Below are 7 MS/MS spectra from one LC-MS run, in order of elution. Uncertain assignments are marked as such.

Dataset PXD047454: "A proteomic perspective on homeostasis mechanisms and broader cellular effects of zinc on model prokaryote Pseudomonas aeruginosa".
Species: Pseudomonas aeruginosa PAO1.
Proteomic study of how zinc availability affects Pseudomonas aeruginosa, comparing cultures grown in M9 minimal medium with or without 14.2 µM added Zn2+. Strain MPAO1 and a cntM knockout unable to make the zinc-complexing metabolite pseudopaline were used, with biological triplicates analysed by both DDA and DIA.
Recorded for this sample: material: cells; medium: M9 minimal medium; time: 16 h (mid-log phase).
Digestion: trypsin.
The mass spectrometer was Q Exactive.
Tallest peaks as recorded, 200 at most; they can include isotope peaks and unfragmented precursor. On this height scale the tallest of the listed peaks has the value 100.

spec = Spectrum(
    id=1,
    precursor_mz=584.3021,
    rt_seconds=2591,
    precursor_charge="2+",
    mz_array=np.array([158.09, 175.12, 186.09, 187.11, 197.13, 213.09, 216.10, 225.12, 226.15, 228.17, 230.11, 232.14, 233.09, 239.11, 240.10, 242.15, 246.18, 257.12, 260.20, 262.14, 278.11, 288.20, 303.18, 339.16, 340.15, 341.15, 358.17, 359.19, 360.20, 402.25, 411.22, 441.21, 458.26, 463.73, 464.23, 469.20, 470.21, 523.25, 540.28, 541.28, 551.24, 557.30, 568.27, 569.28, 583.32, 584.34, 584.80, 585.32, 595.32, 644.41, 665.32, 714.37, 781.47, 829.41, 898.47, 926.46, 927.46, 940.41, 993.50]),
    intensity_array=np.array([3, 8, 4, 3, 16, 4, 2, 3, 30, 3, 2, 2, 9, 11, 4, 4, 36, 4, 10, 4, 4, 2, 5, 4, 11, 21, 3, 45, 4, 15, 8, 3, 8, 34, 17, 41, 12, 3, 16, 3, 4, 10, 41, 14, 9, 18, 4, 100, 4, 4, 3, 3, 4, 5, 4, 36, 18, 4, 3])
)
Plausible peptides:
#1 AAVPDQQVPKD (99%)
Modifications: none
Molecular formula: C50H82N14O18
Bonds covered: 6 of 10
Protein match: Erythrose-4-phosphate dehydrogenase (epd, Q9I5Y5)
Interpreted peaks: 242.15 is b3, 262.14 is y2, 341.15 is internal PDQ, 359.19 is y3, 360.20 is y3 iso1, 458.26 is y4, 463.73 is y8²⁺, 464.23 is y8²⁺ iso1, 469.20 is internal PDQQ, 470.21 is internal PDQQ iso1, 540.28 is y10-NH3²⁺, 568.27 is internal PDQQV, 665.32 is internal PDQQVP, 714.37 is y6, 829.41 is y7, 926.46 is y8, 927.46 is y8 iso1

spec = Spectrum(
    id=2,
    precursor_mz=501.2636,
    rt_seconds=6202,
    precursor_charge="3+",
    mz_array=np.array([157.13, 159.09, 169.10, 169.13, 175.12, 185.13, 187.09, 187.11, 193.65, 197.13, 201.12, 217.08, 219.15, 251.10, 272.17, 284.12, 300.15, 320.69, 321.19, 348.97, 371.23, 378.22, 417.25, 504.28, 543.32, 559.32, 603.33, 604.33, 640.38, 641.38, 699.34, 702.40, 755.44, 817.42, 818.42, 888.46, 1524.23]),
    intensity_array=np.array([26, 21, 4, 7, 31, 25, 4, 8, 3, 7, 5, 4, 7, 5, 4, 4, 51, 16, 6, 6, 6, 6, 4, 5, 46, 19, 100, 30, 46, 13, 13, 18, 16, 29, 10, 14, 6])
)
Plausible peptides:
#1 TKDPAWYPPASIR (90%)
Modifications: none
Molecular formula: C70H104N18O19
Bonds covered: 4 of 12
Protein match: L,D-TPase catalytic domain-containing protein (PA2854, Q9HZZ0)
Interpreted peaks: 159.09 is W immonium, 175.12 is y1, 272.17 is y5²⁺, 284.12 is internal DPA, 320.69 is y6²⁺, 321.19 is y6²⁺ iso1, 543.32 is y5, 640.38 is y6, 641.38 is y6 iso1, 699.34 is b6

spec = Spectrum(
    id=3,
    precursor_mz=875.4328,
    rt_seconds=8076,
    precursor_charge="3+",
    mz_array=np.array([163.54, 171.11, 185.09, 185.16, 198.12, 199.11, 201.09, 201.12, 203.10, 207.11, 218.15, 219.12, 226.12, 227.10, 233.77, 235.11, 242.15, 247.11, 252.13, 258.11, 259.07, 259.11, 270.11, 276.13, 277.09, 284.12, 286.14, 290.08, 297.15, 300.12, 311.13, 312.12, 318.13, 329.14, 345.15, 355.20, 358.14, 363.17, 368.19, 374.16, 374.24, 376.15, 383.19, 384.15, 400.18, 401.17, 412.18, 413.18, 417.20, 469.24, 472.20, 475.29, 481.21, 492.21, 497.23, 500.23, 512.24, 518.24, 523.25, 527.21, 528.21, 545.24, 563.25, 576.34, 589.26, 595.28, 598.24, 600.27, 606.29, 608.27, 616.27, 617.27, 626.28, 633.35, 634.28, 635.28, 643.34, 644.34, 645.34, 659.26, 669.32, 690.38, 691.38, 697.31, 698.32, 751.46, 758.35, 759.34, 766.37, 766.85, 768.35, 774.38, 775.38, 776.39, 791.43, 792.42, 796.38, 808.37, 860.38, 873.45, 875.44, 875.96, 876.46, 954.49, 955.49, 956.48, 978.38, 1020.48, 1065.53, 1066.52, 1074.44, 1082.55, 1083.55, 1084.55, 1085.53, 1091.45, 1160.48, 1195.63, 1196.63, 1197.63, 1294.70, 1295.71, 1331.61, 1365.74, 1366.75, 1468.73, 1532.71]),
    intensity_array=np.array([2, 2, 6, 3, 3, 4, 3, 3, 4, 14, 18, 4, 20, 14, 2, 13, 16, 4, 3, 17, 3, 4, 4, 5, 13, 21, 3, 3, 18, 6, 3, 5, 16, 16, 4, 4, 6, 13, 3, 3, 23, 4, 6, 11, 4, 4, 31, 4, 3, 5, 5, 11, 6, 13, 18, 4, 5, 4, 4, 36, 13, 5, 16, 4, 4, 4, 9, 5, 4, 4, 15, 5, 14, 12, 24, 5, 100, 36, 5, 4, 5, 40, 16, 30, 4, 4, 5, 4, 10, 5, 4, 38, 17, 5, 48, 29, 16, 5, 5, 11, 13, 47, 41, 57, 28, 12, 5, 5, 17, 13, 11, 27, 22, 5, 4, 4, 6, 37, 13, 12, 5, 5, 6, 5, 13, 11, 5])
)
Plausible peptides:
#1 SFQEAAPQADDVAVLQYTGGTTGVAK (99%)
Modifications: none
Molecular formula: C114H178N30O41
Bonds covered: 18 of 25
Protein match: Long-chain-fatty-acid--CoA ligase (fadD1, Q9HYU4)
Interpreted peaks: 201.12 is y2-NH3, 207.11 is a2, 218.15 is y2, 235.11 is b2, 286.14 is internal DVA, 297.15 is internal APQ, 311.13 is internal QEA-H2O, 329.14 is internal QEA, 345.15 is b3-H2O, 363.17 is b3, 368.19 is internal AAPQ, 374.24 is y4, 400.18 is internal QEAA, 412.18 is internal PQAD, 413.18 is internal PQAD iso1, 475.29 is y5, 492.21 is b4, 527.21 is internal PQADD, 528.21 is internal PQADD iso1, 545.24 is b5-H2O, 563.25 is b5, 576.34 is y6, 606.29 is a6, 616.27 is b6-H2O, 617.27 is b6-H2O iso1, 626.28 is internal PQADDV, 633.35 is y7, 634.28 is b6, 635.28 is b6 iso1, 690.38 is y8, 691.38 is y8 iso1, 791.43 is y9, 875.44 is precursor³⁺, 954.49 is y10, 955.49 is y10 iso1, 956.48 is y10 iso2, 1065.53 is y11-NH3, 1066.52 is y11-NH3 iso1, 1082.55 is y11, 1083.55 is y11 iso1, 1084.55 is y11 iso2, 1160.48 is b11, 1195.63 is y12, 1196.63 is y12 iso1, 1197.63 is y12 iso2, 1294.70 is y13, 1295.71 is y13 iso1, 1365.74 is y14
Likely co-fragmented peptide: TTDVTGNC[+57.0215]ELPEGVEM[+15.9949]VMPGDNIK (3+, m/z 874.73): 203.10 is b2, 318.13 is b3, 417.20 is b4, 643.34 is y6, 774.38 is y7, 873.45 is y8, 978.38 is b9

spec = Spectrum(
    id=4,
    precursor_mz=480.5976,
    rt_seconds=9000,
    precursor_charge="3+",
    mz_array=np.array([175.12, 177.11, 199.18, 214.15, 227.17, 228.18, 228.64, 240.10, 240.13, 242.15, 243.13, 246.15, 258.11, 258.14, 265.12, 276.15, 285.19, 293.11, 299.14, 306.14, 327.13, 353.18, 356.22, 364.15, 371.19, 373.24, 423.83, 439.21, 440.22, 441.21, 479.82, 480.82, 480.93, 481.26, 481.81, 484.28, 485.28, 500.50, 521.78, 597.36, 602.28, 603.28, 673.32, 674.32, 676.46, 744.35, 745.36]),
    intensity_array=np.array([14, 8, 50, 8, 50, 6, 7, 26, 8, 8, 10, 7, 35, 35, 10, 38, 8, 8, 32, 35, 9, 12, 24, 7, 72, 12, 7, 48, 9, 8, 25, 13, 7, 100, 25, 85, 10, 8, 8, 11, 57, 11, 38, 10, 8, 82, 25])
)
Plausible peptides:
#1 ILEQIVAAYYEK (99%)
Modifications: none
Molecular formula: C68H106N14O20
Bonds covered: 9 of 11
Protein match: Protein translocase subunit SecA (secA, Q9LCT3)
Interpreted peaks: 199.18 is a2, 214.15 is internal QI-CO, 227.17 is b2, 228.18 is b2 iso1, 240.10 is internal EQ-H2O, 242.15 is internal QI, 243.13 is internal LE, 258.11 is internal EQ, 258.14 is y2-H2O, 265.12 is internal YE-CO, 276.15 is y2, 293.11 is internal YE, 299.14 is internal YY-CO, 306.14 is internal AAY, 327.13 is internal YY, 353.18 is internal LEQ-H2O, 356.22 is b3, 371.19 is internal LEQ, 439.21 is y3, 440.22 is y3 iso1, 484.28 is b4, 485.28 is b4 iso1, 597.36 is b5, 602.28 is y4, 603.28 is y4 iso1, 673.32 is y5, 674.32 is y5 iso1, 744.35 is y6

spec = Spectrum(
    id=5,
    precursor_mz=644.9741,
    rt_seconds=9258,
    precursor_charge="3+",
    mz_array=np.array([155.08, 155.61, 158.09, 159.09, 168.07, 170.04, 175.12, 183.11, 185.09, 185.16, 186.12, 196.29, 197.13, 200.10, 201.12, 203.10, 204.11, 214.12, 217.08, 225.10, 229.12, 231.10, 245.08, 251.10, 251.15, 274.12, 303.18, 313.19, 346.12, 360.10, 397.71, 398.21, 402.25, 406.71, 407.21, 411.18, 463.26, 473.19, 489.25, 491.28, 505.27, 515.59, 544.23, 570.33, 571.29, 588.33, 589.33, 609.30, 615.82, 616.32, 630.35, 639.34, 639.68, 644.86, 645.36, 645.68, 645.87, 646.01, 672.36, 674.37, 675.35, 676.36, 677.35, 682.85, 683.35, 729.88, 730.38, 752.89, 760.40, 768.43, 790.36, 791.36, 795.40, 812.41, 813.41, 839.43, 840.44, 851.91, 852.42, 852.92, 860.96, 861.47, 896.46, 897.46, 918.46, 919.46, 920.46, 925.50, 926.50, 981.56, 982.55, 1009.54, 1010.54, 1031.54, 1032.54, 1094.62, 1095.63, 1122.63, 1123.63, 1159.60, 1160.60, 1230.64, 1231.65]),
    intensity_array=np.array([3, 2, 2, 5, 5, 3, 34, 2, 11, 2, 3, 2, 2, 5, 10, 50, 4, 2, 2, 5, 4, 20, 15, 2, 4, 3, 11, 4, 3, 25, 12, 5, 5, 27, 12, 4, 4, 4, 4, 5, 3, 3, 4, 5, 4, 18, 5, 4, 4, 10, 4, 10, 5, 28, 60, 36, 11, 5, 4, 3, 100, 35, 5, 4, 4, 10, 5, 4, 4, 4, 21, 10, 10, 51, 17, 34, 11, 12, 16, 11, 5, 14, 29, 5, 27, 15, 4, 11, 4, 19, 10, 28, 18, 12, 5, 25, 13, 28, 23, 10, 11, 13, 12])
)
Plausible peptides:
#1 TEDEDLAQIKDWWQR (99%)
Modifications: none
Molecular formula: C85H125N23O29
Bonds covered: 12 of 14
Protein match: Ancillary SecYEG translocon subunit (PA3801, Q9HXJ6)
Interpreted peaks: 158.09 is y1-NH3, 159.09 is W immonium, 175.12 is y1, 203.10 is a2, 204.11 is a2 iso1, 231.10 is b2, 303.18 is y2, 313.19 is internal LAQ, 346.12 is b3, 360.10 is internal DED, 473.19 is internal DEDL, 489.25 is y3, 571.29 is y8-H2O²⁺, 615.82 is y9²⁺, 672.36 is y10²⁺, 729.88 is y11²⁺, 730.38 is y11²⁺ iso1, 790.36 is y5, 791.36 is y5 iso1, 851.91 is y13²⁺, 852.42 is y13²⁺ iso1, 852.92 is y13²⁺ iso2, 918.46 is y6, 919.46 is y6 iso1, 920.46 is y6 iso2, 1031.54 is y7, 1032.54 is y7 iso1, 1159.60 is y8, 1160.60 is y8 iso1, 1230.64 is y9, 1231.65 is y9 iso1

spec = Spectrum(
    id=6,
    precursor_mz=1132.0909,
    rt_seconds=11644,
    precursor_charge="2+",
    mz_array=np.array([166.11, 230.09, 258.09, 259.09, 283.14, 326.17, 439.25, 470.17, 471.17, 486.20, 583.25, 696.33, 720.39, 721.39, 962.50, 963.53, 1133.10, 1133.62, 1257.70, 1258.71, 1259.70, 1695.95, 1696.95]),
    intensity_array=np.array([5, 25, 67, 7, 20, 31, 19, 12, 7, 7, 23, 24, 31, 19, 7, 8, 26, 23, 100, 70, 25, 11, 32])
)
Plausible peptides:
#1 YFPC[+57.0215]PDLLPVVIEPEYLAK (60%)
Interpreted peaks: 230.09 is internal PC[+57.0215]-CO, 258.09 is internal PC[+57.0215], 259.09 is internal PC[+57.0215] iso1, 283.14 is a2, 326.17 is internal PDL, 439.25 is internal PDLL, 470.17 is internal PC[+57.0215]PD, 471.17 is internal PC[+57.0215]PD iso1, 486.20 is internal C[+57.0215]PDL, 583.25 is internal PC[+57.0215]PDL, 696.33 is internal PC[+57.0215]PDLL, 720.39 is y6, 721.39 is y6 iso1, 962.50 is y8, 1257.70 is y11, 1258.71 is y11 iso1, 1259.70 is y11 iso2, 1695.95 is y15

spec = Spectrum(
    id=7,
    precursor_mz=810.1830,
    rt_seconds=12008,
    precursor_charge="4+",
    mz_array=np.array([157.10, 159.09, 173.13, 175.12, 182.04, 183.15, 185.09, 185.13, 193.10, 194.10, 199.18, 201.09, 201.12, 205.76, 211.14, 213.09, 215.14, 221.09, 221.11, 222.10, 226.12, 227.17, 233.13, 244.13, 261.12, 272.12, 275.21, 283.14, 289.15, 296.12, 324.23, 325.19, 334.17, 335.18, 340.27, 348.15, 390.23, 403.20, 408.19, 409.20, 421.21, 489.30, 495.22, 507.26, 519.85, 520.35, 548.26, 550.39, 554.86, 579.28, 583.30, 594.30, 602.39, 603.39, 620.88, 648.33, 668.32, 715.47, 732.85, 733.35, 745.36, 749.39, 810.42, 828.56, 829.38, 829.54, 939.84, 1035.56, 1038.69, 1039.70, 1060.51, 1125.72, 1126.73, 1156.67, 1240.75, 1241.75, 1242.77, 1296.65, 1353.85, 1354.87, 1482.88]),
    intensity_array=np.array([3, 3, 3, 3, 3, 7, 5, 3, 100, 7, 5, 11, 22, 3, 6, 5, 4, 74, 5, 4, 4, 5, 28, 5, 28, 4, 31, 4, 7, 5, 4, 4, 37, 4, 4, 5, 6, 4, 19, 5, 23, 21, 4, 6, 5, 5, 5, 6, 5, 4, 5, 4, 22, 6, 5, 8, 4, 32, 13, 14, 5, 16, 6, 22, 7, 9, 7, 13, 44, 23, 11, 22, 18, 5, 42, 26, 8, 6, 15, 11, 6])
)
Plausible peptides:
#1 GYLSPYFVNKPDTMAAELDSPLLLLVDKK (99%)
Modifications: none
Molecular formula: C150H237N33O44S
Bonds covered: 14 of 28
Protein match: Chaperonin GroEL (groEL, P30718)
Interpreted peaks: 157.10 is internal SP-CO, 173.13 is internal LS-CO, 183.15 is internal PL-CO, 185.09 is internal SP, 193.10 is a2, 194.10 is a2 iso1, 199.18 is internal LL-CO, 201.09 is internal AE, 201.12 is internal LS, 211.14 is internal PL, 213.09 is internal PD, 221.09 is b2, 222.10 is b2 iso1, 227.17 is internal LL, 233.13 is internal PY-CO, 244.13 is internal DK, 261.12 is internal PY, 272.12 is internal AAE, 275.21 is y2, 324.23 is internal PLL, 334.17 is b3, 335.18 is b3 iso1, 348.15 is internal SPY, 390.23 is y3, 403.20 is b4-H2O, 408.19 is internal PYF, 409.20 is internal PYF iso1, 421.21 is b4, 489.30 is y4, 495.22 is internal SPYF, 507.26 is internal PYFV, 519.85 is y9²⁺, 520.35 is y9²⁺ iso1, 550.39 is internal PLLLL, 602.39 is y5, 603.39 is y5 iso1, 620.88 is y11²⁺, 715.47 is y6, 733.35 is b13-NH3²⁺, 749.39 is internal PYFVNK, 828.56 is y7, 939.84 is y25³⁺, 1038.69 is y9, 1039.70 is y9 iso1, 1125.72 is y10, 1126.73 is y10 iso1, 1240.75 is y11, 1241.75 is y11 iso1, 1353.85 is y12, 1482.88 is y13